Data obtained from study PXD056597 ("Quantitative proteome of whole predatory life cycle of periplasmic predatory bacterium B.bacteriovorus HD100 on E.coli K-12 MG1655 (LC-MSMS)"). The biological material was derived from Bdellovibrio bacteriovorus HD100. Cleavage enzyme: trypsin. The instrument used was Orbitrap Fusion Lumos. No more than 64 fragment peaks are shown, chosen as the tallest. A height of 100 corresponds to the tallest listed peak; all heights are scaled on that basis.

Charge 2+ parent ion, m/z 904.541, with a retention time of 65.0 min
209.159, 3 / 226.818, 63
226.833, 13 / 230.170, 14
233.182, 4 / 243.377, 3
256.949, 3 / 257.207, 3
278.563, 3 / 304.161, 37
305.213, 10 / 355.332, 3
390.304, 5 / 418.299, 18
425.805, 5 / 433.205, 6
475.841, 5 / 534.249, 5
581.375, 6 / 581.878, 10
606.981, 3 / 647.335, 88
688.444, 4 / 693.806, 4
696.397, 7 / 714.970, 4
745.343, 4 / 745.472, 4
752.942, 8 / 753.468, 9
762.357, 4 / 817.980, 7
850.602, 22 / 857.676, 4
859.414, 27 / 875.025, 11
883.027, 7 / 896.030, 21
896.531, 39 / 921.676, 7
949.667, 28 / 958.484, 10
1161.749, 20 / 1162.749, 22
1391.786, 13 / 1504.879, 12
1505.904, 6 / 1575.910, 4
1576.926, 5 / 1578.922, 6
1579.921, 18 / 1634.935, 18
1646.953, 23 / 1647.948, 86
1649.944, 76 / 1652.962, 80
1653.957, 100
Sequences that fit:
1. [TMTpro]-LK[TMTpro]VPDLTEER: confident, 99%
Formula: C68[13C]14H140N16[15N]4O24
Explained intensity: 37%
Cleavages seen: 8 of 9
Taxon: Bdellovibrio bacteriovorus
Measured neutral mass: 1807.067 Da
Order taken from the database: E9-R10
Marked peaks:
304.161: y2
305.213: cleaved tag
390.304: a1
418.299: b1
433.205: y3
534.249: y4
581.375: b5(2+)
647.335: y5
688.444: b7(2+)
745.343: y6-NH3
762.357: y6
850.602: b2
859.414: y7
896.030: p-NH3(2+)
896.531: p-NH3(2+) M+1
921.676: a3
949.667: b3
958.484: y8
1161.749: b5
1162.749: b5 M+1